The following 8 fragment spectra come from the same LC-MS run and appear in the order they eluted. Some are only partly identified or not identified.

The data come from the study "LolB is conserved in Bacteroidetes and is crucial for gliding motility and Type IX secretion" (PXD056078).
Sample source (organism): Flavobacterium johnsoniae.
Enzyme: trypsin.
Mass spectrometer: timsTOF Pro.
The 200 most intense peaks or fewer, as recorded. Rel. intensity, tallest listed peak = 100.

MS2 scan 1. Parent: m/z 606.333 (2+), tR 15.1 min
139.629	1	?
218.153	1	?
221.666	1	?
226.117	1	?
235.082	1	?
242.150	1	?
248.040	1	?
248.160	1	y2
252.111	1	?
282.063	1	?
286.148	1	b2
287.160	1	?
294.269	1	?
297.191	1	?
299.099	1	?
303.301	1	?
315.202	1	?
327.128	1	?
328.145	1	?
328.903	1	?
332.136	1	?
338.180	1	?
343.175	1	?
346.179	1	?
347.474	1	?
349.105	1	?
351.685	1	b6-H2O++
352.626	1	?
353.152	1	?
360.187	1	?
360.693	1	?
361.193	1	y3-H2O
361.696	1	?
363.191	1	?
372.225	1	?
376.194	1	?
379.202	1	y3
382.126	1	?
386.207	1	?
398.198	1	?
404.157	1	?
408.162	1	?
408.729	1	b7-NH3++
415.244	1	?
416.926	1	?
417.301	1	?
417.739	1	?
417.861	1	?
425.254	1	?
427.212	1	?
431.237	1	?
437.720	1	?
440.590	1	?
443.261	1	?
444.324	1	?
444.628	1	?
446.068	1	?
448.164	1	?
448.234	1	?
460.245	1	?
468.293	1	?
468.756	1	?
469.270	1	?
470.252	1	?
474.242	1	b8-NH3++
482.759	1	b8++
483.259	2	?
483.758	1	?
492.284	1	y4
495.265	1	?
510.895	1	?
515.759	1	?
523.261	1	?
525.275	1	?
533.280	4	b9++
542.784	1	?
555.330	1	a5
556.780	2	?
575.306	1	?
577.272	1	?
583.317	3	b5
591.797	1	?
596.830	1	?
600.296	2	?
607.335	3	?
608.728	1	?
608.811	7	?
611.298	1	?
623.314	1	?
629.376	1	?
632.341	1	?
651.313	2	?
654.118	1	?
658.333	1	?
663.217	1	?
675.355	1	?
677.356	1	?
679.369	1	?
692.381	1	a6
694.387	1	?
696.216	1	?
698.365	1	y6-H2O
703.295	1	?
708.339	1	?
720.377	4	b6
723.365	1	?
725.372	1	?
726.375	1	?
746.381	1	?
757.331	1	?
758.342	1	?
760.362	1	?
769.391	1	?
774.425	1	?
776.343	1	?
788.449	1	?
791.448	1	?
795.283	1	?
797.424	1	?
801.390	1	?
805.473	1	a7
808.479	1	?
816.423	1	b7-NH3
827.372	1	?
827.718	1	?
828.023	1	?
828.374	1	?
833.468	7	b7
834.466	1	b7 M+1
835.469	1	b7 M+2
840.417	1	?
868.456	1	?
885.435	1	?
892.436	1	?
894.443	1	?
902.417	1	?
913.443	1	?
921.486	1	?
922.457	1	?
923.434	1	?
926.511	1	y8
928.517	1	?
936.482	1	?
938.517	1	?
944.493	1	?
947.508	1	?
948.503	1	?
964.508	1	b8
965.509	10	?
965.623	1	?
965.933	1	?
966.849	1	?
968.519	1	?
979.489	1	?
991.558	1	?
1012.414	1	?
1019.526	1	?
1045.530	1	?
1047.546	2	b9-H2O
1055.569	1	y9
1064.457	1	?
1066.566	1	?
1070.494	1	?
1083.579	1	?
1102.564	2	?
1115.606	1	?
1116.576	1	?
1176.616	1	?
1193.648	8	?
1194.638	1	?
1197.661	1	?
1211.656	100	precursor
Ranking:
* REPISHIMTK (confidence 0.90)
Chemical formula: C52H90N16O15S; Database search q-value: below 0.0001; Taxon: Flavobacterium johnsoniae; Residues the ladder does not order: P3-S5

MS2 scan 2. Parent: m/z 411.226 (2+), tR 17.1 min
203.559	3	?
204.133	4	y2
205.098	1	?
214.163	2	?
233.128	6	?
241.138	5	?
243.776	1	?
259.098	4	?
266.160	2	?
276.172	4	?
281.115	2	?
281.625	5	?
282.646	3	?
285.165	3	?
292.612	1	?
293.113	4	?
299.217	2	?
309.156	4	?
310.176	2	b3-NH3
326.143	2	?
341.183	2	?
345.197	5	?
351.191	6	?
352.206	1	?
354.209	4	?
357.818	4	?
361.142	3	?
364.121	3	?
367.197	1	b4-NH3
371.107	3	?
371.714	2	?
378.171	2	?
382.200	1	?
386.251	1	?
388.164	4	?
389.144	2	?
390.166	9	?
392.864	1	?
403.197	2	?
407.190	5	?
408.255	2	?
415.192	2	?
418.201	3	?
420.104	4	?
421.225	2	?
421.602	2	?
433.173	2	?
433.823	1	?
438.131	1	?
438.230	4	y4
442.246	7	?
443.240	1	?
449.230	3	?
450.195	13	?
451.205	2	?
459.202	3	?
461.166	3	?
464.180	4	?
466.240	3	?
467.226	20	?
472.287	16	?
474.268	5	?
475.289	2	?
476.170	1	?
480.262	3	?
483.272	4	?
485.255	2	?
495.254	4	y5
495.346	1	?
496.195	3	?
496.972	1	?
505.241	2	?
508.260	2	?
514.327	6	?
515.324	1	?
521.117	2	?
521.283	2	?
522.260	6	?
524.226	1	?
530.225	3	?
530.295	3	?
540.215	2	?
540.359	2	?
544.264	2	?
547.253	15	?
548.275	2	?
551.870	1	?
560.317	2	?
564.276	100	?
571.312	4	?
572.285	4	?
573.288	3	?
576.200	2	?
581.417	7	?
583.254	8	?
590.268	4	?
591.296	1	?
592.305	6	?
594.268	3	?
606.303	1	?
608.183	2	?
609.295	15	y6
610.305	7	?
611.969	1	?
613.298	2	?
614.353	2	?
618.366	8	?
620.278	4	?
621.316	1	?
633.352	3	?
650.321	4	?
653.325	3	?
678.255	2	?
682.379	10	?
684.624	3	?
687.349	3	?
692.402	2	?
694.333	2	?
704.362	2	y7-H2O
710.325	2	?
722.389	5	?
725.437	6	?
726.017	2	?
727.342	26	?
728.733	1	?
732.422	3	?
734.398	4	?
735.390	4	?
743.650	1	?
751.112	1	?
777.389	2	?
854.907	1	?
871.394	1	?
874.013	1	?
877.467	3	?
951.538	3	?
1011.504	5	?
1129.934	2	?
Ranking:
* VINGSFGK (confidence 0.90)
Chemical formula: C37H60N10O11; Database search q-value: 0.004; Residues the ladder does not order: V1-I2, S5-F6, G7-K8

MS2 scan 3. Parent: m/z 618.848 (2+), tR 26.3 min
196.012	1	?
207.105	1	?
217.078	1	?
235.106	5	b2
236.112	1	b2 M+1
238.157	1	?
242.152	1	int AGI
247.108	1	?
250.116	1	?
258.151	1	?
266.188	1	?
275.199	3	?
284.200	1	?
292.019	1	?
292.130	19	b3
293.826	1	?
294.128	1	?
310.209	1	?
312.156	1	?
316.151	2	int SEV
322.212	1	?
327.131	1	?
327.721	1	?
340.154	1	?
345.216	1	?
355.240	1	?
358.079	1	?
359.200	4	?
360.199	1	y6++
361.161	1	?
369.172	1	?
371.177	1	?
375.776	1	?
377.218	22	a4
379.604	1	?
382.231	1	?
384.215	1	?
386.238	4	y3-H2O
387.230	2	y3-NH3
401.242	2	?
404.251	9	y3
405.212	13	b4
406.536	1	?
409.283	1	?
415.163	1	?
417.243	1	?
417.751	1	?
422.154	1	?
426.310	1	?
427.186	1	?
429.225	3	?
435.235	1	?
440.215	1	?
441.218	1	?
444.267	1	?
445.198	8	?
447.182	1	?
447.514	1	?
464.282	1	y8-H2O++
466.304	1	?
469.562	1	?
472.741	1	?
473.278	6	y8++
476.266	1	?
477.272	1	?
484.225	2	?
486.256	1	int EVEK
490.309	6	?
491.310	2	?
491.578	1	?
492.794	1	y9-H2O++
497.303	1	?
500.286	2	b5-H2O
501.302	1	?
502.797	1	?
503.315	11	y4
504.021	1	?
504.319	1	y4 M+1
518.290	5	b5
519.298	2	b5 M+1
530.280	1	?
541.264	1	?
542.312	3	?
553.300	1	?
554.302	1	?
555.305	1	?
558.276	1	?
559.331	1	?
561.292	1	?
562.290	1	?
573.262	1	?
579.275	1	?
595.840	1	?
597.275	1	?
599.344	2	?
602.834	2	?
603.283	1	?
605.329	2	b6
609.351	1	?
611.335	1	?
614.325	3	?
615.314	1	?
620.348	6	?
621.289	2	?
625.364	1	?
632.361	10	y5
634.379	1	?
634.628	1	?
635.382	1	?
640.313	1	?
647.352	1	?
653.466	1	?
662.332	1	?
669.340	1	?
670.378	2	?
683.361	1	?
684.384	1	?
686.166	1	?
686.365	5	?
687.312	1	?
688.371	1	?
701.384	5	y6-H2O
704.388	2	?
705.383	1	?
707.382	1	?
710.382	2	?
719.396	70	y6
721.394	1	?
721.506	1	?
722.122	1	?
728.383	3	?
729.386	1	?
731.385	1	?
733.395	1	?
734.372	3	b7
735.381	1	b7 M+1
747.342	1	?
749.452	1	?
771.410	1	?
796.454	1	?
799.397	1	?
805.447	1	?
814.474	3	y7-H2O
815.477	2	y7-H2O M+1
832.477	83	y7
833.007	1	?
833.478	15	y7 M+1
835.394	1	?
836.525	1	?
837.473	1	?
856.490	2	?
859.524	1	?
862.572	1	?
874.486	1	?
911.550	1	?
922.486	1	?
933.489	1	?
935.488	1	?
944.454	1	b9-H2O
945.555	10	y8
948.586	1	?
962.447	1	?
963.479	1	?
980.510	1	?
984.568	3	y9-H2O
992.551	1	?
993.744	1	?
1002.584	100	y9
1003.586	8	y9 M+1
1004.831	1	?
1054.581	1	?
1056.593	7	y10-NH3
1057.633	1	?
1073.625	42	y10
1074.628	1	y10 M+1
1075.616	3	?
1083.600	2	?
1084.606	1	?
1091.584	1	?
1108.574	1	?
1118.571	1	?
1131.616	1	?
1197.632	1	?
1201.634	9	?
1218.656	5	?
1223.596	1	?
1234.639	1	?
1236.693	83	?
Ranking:
* YAGIISEVEKK (confidence 0.99)
Chemical formula: C56H93N13O18; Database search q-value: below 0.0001; Residues the ladder does not order: E9-K11

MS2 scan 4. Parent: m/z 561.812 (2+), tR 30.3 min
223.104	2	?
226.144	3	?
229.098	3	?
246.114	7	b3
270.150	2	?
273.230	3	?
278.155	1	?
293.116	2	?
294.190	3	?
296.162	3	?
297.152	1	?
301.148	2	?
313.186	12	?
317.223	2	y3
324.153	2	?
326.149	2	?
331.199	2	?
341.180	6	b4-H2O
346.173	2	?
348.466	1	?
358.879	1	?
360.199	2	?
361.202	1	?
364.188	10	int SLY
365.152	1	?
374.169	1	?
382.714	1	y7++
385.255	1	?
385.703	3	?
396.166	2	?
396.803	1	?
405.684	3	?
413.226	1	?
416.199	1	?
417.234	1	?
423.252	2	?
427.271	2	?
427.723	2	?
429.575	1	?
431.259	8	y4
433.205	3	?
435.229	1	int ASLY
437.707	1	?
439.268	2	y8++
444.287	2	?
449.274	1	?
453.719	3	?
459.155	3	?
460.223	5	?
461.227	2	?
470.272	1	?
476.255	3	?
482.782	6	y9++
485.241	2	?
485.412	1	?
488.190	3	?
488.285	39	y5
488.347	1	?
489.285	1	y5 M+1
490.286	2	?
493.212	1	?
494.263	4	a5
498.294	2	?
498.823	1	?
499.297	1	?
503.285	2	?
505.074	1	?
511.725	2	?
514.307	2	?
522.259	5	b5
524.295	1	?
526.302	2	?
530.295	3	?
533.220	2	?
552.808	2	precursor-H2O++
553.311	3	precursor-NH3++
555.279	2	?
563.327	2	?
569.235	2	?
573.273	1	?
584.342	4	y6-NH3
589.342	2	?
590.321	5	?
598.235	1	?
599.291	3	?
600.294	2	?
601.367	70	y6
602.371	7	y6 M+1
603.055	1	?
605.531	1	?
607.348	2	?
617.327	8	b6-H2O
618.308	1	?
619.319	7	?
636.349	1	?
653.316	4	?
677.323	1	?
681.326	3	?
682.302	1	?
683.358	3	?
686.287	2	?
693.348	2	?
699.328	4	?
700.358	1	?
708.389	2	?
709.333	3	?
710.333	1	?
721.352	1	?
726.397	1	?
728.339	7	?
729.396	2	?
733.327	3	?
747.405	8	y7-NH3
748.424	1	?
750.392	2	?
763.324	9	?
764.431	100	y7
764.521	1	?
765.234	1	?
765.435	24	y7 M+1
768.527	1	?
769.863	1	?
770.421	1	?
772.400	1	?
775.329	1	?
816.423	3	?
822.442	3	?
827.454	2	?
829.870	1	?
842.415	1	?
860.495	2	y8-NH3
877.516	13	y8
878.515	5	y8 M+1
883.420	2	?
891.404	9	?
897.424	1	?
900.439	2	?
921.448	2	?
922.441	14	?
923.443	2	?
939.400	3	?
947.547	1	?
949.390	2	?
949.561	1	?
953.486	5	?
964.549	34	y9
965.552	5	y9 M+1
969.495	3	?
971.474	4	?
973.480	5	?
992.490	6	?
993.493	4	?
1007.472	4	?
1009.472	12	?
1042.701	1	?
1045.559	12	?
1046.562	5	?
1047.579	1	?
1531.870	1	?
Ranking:
* SASLYIGNGIK (confidence 0.99)
Chemical formula: C50H83N13O16; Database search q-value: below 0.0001; Taxon: Flavobacterium johnsoniae; Residues the ladder does not order: S1-A2, G9-K11

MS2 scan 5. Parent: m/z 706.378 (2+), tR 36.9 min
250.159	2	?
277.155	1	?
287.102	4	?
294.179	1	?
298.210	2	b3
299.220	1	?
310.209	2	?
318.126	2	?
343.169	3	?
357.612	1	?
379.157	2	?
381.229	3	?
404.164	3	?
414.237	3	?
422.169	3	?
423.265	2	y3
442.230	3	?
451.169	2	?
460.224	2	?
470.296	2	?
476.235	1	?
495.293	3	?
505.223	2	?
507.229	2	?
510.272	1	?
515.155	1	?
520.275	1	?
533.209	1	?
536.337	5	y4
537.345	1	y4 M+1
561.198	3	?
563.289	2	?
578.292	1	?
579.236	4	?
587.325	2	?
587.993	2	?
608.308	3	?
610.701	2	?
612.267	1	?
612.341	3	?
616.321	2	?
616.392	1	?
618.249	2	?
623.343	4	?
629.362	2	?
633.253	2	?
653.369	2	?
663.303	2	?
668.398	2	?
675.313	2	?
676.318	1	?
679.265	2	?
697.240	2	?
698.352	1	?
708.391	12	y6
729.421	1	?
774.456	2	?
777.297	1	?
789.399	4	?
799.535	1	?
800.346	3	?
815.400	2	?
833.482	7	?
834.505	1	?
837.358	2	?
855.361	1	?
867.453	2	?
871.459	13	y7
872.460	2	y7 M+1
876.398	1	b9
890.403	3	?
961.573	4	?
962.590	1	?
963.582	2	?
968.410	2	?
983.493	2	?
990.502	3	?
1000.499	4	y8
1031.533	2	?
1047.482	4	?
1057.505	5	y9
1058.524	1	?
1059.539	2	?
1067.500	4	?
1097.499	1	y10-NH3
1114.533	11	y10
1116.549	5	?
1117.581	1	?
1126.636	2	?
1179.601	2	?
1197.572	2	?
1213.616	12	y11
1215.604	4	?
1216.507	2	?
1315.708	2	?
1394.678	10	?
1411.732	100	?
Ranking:
* VVVGGEYGDLYIK (confidence 0.99)
Chemical formula: C66H102N14O20; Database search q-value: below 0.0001; Taxon: Flavobacterium johnsoniae; Residues the ladder does not order: G8-D9, Y11-K13

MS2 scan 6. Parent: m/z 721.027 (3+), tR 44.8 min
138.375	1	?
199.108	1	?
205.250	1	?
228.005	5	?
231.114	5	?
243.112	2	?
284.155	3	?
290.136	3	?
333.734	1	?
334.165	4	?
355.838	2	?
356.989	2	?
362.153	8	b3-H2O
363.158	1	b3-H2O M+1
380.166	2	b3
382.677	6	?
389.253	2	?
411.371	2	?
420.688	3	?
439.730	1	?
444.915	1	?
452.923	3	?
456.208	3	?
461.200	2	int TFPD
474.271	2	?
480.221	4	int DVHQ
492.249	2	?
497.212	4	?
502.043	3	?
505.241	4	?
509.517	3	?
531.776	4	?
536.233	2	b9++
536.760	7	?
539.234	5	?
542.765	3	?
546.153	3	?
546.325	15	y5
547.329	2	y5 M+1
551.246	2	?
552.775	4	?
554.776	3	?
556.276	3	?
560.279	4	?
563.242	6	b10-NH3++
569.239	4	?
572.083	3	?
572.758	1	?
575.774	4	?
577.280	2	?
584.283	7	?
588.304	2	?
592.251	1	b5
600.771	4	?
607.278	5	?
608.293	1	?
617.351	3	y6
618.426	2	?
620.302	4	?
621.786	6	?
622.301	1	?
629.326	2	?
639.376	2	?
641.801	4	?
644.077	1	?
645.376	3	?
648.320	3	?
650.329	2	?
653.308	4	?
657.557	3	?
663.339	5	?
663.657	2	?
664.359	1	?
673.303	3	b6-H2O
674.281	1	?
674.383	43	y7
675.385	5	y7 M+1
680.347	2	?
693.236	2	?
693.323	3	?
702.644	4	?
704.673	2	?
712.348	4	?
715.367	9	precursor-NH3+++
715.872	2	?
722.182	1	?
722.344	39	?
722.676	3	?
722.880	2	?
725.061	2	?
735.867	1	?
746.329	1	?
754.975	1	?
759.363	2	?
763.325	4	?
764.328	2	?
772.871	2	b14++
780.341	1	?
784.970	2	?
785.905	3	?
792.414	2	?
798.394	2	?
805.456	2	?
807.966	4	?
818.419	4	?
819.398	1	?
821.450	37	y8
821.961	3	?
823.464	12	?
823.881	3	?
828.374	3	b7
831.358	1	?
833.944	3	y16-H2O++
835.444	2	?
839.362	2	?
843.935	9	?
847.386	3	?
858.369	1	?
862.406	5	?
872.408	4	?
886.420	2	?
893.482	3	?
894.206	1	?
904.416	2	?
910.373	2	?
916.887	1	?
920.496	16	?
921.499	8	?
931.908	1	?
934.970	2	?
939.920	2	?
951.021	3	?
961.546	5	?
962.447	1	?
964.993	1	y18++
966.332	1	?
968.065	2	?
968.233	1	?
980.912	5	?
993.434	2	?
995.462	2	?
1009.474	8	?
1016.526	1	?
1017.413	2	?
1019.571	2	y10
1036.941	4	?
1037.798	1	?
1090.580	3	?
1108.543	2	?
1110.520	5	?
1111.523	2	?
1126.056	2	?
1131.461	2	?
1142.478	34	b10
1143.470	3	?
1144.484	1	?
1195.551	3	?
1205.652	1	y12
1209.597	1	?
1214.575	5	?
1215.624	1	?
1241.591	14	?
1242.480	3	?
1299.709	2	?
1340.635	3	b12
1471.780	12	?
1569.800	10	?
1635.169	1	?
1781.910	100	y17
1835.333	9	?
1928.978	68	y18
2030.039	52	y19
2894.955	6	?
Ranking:
* MTFPDVHQDAVVFGANALTK (confidence 0.99)
Chemical formula: C97H149N25O29S; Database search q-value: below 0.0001; Residues the ladder does not order: P4-D5, V6-H7, N16-K20

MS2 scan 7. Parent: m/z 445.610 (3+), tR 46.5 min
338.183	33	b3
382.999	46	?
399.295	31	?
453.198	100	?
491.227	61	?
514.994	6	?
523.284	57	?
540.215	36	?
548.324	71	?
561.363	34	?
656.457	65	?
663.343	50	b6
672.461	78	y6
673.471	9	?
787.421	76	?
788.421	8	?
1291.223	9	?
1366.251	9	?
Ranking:
* SIHDPILSLIVK (confidence 0.60)

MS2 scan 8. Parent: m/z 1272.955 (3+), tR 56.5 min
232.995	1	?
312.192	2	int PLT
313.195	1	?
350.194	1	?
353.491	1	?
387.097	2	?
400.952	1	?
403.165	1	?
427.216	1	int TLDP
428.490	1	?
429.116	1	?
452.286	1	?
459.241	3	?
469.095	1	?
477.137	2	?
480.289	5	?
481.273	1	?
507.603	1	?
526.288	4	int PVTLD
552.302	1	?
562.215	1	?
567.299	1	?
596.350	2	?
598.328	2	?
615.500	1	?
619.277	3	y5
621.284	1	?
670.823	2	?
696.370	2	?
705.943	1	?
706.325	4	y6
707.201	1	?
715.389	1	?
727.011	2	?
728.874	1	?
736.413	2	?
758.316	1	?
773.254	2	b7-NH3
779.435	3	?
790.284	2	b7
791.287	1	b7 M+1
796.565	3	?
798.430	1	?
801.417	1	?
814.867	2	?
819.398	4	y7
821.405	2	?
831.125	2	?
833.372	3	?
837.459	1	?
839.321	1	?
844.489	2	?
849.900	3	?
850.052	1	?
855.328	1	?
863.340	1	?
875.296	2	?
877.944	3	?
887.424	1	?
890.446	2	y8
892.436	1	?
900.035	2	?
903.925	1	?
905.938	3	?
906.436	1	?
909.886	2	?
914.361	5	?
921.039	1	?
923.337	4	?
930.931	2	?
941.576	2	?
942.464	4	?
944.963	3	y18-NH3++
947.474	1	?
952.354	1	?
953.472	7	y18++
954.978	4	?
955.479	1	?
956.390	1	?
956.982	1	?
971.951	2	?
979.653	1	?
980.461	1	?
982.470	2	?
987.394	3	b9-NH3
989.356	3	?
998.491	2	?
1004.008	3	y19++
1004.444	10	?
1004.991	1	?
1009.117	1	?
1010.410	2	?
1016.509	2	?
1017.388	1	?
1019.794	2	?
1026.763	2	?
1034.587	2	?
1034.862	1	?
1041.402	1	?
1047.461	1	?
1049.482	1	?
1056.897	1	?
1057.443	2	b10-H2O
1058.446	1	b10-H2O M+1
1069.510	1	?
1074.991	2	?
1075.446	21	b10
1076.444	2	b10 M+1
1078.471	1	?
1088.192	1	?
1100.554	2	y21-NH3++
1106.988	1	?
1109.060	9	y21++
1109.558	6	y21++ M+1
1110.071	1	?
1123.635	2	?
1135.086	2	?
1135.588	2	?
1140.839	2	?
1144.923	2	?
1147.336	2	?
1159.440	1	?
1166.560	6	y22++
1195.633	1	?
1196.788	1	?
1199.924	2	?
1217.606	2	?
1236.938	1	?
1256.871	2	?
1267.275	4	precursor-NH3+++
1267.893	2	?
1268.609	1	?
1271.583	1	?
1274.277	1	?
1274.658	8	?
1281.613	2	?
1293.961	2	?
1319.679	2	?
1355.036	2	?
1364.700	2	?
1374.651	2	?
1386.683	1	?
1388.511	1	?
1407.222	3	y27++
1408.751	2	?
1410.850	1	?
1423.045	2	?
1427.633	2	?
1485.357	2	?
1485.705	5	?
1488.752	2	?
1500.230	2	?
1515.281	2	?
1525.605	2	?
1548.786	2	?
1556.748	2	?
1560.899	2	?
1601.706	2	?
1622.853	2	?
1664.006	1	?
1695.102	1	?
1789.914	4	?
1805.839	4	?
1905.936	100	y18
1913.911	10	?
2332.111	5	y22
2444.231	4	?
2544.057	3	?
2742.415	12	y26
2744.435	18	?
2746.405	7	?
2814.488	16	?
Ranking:
* DANNC(+57.02)TNTLAPVTLDPLTPPTALSFSNTALSC(+57.02)PTNK (confidence 0.90)
Chemical formula: C162H262N44O58S2; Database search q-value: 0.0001; Taxon: Flavobacterium johnsoniae; Residues the ladder does not order: D1-N7, T8-L9, P11-L14, P16-L17, P19-T28, C32-K36